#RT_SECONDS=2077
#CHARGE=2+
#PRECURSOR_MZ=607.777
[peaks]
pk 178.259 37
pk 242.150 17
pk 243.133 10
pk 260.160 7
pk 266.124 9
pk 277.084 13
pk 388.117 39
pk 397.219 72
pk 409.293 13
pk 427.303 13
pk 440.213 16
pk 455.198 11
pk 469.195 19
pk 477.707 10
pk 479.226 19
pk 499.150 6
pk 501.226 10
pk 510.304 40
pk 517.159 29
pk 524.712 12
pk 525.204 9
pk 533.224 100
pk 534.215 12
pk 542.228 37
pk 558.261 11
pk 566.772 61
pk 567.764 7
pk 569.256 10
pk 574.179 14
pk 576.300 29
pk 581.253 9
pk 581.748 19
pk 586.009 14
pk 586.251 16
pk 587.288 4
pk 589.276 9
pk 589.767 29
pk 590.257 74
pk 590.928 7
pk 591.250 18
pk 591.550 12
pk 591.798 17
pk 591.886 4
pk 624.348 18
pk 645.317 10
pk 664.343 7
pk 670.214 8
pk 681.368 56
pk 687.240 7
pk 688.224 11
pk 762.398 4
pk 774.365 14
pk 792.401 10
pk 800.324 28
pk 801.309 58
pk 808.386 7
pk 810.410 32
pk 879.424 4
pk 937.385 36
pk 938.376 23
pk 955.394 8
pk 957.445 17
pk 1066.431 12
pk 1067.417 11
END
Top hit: QEM[Oxidation]EGNLHQL [99%]
Elemental formula: C49H79N15O19S
Monoisotopic mass: 1213.5397 Da
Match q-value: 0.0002
Protein: Prickle-like protein 2 (PRICKLE2, Q7Z3G6)
Residues: 615-624
Measured neutral mass: 1213.539 Da
Ion assignments: 533.224: b9-18(2+), 397.219: y3, 801.309: b7-17, 681.368: y6, 510.304: y4, 388.117: b3-17, 542.228: b9(2+), 937.385: b8-18, 810.410: y7, 517.159: b4-17, 800.324: b7-18, 479.226: y8(2+), 469.195: b8-18(2+), 624.348: y5, 242.150: y2-18, 957.445: y8, 574.179: b5-17, 277.084: internal EM[Oxidation], 1066.431: b9-17, 688.224: b6-17, 243.133: y2-17, 792.401: y7-18, 266.124: internal HQ, 955.394: b8, 664.343: y6-17, 260.160: y2, 687.240: b6-18

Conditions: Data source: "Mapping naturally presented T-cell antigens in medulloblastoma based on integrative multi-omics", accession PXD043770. The origin of the sample is Homo sapiens. Recorded for this sample: material: brain tumor tissue; clinical group: medulloblastoma; extract: HLA class I immunoprecipitation (W6/32). The peptides were analyzed without enzymatic digestion. Instrument: Orbitrap Fusion Lumos, CID.